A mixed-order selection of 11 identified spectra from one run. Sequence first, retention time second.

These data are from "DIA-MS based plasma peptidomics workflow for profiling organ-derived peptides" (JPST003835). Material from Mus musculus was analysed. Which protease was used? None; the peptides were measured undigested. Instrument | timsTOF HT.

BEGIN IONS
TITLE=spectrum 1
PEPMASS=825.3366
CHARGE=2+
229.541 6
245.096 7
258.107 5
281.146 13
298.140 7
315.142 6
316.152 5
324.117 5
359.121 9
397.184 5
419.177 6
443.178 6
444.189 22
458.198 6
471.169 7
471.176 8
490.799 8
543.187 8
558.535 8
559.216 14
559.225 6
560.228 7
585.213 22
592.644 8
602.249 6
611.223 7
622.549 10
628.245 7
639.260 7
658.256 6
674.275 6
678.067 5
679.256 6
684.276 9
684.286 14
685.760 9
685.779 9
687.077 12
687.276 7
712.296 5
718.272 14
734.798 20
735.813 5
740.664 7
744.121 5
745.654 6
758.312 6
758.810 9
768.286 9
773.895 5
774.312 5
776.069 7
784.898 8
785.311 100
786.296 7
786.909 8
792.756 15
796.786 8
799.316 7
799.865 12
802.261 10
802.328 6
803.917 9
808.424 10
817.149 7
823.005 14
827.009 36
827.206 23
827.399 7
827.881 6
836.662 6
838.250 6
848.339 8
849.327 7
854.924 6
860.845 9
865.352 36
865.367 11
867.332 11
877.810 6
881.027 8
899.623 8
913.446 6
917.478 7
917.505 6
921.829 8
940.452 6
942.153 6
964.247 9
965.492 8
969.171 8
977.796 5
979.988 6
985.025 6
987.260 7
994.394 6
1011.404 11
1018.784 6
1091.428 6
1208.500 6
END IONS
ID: WQEDPEPEDENVY [very high, 99%]
Ion assignments:
785.31	b6
865.35	y7
444.19	b3
585.21	internal PEDEN
684.29	internal PEDENV
559.22	b4
281.15	y2
1011.40	b8
768.29	b6-17
359.12	internal DEN
848.34	y7-17
639.26	y5
471.17	internal EDPE
315.14	b2
994.39	y8
RT (min): 22.5

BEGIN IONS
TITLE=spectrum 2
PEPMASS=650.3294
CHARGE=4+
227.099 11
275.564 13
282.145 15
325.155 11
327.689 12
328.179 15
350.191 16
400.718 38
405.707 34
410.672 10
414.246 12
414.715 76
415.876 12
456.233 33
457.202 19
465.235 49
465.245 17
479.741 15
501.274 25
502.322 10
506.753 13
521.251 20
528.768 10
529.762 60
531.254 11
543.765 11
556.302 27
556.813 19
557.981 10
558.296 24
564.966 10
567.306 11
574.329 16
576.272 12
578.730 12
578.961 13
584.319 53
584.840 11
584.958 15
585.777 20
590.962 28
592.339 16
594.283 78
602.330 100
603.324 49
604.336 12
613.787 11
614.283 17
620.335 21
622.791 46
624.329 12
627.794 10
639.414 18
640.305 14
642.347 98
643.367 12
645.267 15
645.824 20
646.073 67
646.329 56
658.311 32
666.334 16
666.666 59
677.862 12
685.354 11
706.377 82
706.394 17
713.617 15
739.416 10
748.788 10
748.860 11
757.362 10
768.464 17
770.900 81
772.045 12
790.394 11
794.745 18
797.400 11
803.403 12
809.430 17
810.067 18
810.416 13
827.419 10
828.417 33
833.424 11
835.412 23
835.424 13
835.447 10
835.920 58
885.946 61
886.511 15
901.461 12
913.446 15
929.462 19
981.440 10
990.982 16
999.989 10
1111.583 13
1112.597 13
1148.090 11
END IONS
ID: RKESTPETEEGAPTTSEEKKPIPG [very high, 99%]
Ion assignments:
602.33	b5
642.35	y12(2+)
706.38	y14(2+)
770.90	y15(2+)
594.28	b10(2+)
414.72	b7(2+)
646.07	p-17(4+)
885.95	y17(2+)
529.76	b9(2+)
646.33	p-17(4+) 13C
584.32	b5-18
465.24	b8(2+)
622.79	b11(2+)
405.71	b7-18(2+)
828.42	b7
456.23	b8-18(2+)
658.31	b12(2+)
590.96	y17(3+)
501.27	b4
835.41	y16(2+)
585.78	b10-17(2+)
521.25	b9-17(2+)
645.82	p-18(4+)
929.46	b8
639.41	y6
768.46	y7
614.28	b11-17(2+)
350.19	b6(2+)
574.33	a5
666.33	y19(3+)
810.42	b7-18
772.05	y22(3+)
677.86	y13(2+)
414.25	b3
748.86	b14-17(2+)
613.79	b11-18(2+)
757.36	b14(2+)
RT (min): 9.2

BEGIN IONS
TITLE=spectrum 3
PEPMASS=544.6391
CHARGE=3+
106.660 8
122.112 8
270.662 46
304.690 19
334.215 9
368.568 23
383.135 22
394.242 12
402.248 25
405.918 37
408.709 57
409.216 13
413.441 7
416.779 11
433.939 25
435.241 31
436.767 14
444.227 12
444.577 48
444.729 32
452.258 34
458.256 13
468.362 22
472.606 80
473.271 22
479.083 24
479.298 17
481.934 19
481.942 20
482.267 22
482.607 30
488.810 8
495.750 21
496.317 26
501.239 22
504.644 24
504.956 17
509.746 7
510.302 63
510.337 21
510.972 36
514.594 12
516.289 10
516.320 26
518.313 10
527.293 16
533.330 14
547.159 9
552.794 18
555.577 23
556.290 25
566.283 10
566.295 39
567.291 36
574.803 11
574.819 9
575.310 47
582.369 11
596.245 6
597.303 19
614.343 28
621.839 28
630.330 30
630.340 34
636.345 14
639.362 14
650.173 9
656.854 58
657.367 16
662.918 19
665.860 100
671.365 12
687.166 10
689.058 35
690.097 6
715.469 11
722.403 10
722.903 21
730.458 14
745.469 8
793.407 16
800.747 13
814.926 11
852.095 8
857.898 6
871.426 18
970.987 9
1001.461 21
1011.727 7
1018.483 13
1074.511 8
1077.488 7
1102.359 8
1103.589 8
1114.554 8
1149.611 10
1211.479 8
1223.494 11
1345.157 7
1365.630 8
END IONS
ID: RVRMSADAMLKALLG [very high, 99%]
Ion assignments:
665.86	b12(2+)
656.85	b12-18(2+)
408.71	b7(2+)
566.30	b10(2+)
630.34	b5
501.24	b9-17(2+)
1001.46	b9-17
1018.48	b9
444.23	b8(2+)
722.40	b13(2+)
1114.55	b10-17
745.47	y7
509.75	b9(2+)
RT (min): 39.7

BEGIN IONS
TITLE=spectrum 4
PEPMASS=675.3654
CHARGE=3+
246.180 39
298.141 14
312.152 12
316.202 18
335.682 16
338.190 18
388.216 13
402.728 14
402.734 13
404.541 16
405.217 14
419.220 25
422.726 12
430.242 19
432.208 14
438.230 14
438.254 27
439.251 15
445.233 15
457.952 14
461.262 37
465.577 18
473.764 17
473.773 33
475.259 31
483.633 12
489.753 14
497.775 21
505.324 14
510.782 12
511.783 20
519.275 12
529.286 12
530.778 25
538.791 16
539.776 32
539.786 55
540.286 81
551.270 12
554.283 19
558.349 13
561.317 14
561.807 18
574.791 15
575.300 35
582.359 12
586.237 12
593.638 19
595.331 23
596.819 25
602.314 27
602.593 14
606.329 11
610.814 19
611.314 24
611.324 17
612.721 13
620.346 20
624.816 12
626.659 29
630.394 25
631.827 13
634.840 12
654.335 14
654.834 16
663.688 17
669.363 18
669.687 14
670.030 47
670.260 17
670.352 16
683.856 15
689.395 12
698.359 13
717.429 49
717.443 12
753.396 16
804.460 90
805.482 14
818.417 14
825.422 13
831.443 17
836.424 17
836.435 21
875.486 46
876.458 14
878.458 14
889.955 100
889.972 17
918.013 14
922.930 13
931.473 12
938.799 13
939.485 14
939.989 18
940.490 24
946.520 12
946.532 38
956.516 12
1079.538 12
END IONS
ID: SFKRTSELEAASSVREVK [very high, 99%]
Ion assignments:
889.96	b16(2+)
804.46	y7
717.43	y6
875.49	y8
246.18	y2
946.53	y9
575.30	b10(2+)
473.77	y9(2+)
539.78	b9(2+)
475.26	b8(2+)
438.25	y8(2+)
602.31	b11-17(2+)
530.78	b9-18(2+)
630.39	y5
940.49	b17(2+) 13C2
611.31	b11(2+) 13C
620.35	b5
430.24	internal SSVR
610.81	b11(2+)
939.99	b17(2+) 13C
669.36	p-18(3+)
836.42	b7
831.44	y15(2+)
654.83	b12(2+) 13C
753.40	y14(2+)
654.34	b12(2+)
939.49	b17(2+)
669.69	p-17(3+)
818.42	b7-18
402.73	y7(2+)
825.42	b15(2+)
529.29	y10-18(2+)
RT (min): 12.4

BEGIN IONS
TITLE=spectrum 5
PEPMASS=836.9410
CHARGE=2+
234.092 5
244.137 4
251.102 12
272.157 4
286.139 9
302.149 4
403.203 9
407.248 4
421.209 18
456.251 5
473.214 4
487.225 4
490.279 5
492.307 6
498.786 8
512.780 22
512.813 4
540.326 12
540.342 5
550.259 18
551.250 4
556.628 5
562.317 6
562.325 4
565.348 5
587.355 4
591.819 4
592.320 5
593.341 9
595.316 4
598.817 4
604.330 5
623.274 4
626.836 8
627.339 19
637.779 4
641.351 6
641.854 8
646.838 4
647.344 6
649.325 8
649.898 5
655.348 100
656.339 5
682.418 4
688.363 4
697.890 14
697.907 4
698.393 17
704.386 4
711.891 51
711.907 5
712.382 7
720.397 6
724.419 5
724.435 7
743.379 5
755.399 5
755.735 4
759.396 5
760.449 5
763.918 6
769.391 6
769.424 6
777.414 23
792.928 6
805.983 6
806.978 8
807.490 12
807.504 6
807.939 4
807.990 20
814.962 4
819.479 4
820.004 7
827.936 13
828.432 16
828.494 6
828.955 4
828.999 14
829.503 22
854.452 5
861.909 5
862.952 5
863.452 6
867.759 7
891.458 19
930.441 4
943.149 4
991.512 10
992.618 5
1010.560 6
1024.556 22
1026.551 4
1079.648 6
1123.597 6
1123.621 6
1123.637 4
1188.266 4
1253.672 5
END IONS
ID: KVIHDNFGIVEGLMT [very high, 99%]
Ion assignments:
655.35	b12(2+)
711.89	b13(2+)
777.41	b14(2+)
1024.56	b9
512.78	b9(2+)
550.26	y5
421.21	y4
828.43	p-17(2+)
827.94	p-18(2+)
251.10	y2
286.14	internal VEG
593.34	b5
403.20	y4-18
626.84	b11(2+)
649.33	y6
562.32	b10(2+)
647.34	b12-17(2+) 13C
1123.62	b10
565.35	a5
854.45	b7
646.84	b12-17(2+)
RT (min): 35.2

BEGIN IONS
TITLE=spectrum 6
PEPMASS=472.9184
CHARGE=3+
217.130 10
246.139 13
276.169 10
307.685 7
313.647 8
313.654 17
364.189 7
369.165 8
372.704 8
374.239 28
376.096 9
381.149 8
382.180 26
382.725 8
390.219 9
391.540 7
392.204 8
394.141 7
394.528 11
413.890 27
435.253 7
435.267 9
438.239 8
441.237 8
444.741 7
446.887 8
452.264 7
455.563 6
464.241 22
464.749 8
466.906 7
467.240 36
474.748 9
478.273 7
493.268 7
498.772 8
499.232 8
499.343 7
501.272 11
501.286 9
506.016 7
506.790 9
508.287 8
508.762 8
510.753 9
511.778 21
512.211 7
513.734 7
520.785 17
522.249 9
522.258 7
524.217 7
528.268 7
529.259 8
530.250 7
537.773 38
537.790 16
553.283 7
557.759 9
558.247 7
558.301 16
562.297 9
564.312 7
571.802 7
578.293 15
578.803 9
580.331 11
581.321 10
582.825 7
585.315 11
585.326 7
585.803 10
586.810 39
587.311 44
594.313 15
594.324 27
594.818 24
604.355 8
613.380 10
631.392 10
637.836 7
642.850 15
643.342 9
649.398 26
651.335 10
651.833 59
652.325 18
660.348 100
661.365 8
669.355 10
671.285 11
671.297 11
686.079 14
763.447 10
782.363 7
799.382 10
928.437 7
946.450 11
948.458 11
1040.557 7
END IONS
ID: PFGNTHNKFKLN [very high, 99%]
Ion assignments:
660.35	y11(2+)
651.83	y11-17(2+)
587.31	y10(2+) 13C
586.81	y10(2+)
467.24	p-17(3+)
374.24	y3
649.40	y5
558.30	y9(2+)
578.29	y10-17(2+)
642.85	b11(2+)
651.34	y11-18(2+)
763.45	y6
217.13	a2
501.29	y8(2+)
499.23	b5-18
522.26	b9(2+)
466.91	p-18(3+)
513.73	b9-17(2+)
RT (min): 12.6

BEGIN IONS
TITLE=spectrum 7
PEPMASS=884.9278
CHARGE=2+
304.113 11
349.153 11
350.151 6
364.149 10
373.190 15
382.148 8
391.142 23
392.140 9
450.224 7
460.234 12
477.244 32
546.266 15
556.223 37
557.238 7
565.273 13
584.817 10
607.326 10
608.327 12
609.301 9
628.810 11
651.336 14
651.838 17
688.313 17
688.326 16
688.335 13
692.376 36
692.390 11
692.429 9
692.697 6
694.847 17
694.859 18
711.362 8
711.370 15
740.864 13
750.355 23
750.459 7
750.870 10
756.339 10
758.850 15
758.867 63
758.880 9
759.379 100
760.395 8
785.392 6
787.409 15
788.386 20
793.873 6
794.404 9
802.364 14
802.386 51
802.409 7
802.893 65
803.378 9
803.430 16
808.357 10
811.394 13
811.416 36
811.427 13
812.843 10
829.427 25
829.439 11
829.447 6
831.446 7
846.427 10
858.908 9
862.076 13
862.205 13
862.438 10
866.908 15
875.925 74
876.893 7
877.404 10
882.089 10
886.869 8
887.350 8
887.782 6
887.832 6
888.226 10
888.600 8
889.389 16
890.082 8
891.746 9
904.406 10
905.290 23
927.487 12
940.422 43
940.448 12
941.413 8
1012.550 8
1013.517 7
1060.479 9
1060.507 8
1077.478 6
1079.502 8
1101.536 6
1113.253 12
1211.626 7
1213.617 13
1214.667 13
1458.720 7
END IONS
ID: SNFKSKHPSSISSESF [very high, 99%]
Ion assignments:
875.93	p-18(2+)
802.89	b15(2+) 13C
758.87	b14(2+)
802.39	b15(2+)
940.42	y9
556.22	y5
692.38	b6
811.42	b7-18
477.24	b4
829.43	b7
750.36	b14-17(2+)
391.14	internal SSES
546.27	b5-18
1213.62	b11
304.11	internal SSE
349.15	b3
607.33	b11(2+)
364.15	y3-18
756.34	y7
1013.52	b9
1077.48	y10
793.87	b15-17(2+)
RT (min): 11.4

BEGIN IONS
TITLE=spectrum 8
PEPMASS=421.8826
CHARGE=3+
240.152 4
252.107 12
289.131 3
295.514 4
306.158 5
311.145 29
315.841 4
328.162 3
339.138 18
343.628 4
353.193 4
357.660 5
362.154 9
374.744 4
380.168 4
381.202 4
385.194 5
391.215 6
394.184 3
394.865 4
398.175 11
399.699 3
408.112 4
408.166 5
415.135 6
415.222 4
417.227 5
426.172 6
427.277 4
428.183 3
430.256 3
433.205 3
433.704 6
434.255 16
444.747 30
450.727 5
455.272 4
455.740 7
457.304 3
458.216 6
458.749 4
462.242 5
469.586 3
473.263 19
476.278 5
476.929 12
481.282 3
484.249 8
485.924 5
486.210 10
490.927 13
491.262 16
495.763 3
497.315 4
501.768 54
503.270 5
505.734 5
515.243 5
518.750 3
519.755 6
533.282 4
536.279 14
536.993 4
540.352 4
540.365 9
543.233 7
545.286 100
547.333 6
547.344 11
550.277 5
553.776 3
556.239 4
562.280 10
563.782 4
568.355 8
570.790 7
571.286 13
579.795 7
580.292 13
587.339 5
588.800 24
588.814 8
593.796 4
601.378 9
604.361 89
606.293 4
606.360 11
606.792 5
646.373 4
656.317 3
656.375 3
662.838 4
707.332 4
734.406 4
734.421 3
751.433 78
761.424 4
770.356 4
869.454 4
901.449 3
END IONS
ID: SSSGGHFGLKMR [very high, 99%]
Ion assignments:
545.29	y10(2+)
604.36	y5
751.43	y6
501.77	y9(2+)
444.75	y7(2+)
588.80	y11(2+)
473.26	y8(2+)
434.26	y3
536.28	y10-18(2+)
580.29	y11-17(2+)
547.34	y4
579.80	y11-18(2+)
417.23	y3-17
306.16	y2
587.34	y5-17
734.41	y6-17
289.13	y2-17
RT (min): 10.9

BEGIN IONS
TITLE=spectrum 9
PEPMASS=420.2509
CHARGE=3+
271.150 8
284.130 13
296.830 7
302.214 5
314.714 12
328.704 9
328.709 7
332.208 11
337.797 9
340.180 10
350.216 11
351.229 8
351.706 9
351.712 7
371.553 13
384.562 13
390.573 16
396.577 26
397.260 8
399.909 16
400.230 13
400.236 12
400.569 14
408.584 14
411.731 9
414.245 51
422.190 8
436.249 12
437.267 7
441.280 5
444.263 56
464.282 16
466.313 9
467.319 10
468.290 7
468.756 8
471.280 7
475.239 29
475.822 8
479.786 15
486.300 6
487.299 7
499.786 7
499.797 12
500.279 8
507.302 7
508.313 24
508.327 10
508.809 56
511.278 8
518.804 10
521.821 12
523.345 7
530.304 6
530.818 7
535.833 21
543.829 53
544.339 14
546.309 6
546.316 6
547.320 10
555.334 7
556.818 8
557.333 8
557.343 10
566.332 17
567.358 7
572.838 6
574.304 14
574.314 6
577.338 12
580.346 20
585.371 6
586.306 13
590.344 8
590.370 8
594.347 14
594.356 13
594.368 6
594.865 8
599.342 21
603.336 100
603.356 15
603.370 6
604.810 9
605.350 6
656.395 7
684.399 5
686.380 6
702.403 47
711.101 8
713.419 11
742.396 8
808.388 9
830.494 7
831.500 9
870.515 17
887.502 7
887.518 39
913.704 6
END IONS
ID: ATAKGKVGGRWK [very high, 99%]
Ion assignments:
603.34	y5
444.26	y8(2+)
543.83	y10(2+)
414.25	p-18(3+)
702.40	y6
887.52	y8
508.31	y9(2+)
586.31	y5-17
594.36	y11(2+)
499.80	y9-17(2+)
713.42	b8
557.34	b6
351.71	y6(2+)
556.82	b11(2+)
271.15	internal GGR
830.49	y7
471.28	y3-18
328.71	b7(2+)
546.32	y4
RT (min): 5.0

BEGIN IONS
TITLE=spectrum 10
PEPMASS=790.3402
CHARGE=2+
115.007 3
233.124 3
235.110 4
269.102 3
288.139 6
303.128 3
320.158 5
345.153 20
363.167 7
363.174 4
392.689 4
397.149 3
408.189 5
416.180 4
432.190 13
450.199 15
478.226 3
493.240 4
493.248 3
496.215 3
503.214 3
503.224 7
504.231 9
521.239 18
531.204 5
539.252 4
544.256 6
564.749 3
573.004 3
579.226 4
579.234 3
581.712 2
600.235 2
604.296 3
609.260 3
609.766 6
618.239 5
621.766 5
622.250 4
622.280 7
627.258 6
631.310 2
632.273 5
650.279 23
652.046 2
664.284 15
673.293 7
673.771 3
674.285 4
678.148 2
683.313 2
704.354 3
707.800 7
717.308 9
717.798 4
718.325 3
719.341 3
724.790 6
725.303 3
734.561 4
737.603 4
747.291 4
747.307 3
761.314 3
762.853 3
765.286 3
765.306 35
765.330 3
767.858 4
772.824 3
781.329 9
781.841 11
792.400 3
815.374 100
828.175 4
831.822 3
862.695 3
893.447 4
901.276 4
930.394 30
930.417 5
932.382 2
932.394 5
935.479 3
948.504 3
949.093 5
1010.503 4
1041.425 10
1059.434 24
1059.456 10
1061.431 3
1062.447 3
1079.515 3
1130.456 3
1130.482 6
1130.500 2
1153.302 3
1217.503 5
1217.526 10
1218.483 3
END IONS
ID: FSQSAEDPSSSHMGI [very high, 99%]
Ion assignments:
815.37	y8
765.31	b7
930.39	y9
1059.43	y10
650.28	b6
345.15	b3-18
521.24	b5
664.28	y13-18(2+)
450.20	b4
432.19	b4-18
1041.43	y10-18
781.33	p-18(2+)
673.29	y13(2+)
707.80	y14-18(2+)
622.28	a6
363.17	b3
503.22	b5-18
544.26	y5
1130.48	y11
627.26	internal PSSSHM
724.79	b14(2+)
632.27	b6-18
1217.50	y12
408.19	y8(2+)
621.77	b12-18(2+)
320.16	y3
235.11	b2
493.24	a5
747.29	b7-18
622.25	b12-17(2+)
416.18	internal QSAE
718.33	y7
303.13	internal SQS
609.26	y12(2+)
496.22	internal PSSSH
RT (min): 19.0

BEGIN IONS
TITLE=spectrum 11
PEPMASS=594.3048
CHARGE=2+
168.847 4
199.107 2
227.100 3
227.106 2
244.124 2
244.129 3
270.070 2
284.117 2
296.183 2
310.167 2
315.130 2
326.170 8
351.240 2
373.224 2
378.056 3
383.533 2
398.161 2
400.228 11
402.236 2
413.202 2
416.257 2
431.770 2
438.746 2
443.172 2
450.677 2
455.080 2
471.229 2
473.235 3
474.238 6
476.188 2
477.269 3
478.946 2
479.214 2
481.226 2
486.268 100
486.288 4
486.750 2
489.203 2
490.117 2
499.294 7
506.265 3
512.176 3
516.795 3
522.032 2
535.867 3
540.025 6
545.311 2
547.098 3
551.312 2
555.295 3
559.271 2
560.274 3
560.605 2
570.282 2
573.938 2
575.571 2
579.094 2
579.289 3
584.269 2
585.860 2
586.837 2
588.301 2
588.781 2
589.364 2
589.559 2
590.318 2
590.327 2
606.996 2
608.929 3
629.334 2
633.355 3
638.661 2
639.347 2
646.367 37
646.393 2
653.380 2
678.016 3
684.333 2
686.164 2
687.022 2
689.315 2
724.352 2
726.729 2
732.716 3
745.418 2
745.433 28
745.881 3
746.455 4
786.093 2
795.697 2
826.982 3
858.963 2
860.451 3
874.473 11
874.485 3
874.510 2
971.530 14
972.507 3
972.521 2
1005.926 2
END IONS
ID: SEPEVFVRPQ [very high, 99%]
Ion assignments:
486.27	y8(2+)
646.37	y5
745.43	y6
971.53	y8
400.23	y3
874.47	y7
326.17	internal PEV
499.29	y4
244.13	y2
473.24	internal PEVF
227.10	y2-17
477.27	y8-18(2+)
373.22	y6(2+)
689.32	b6
443.17	b4
629.33	y5-17
RT (min): 20.4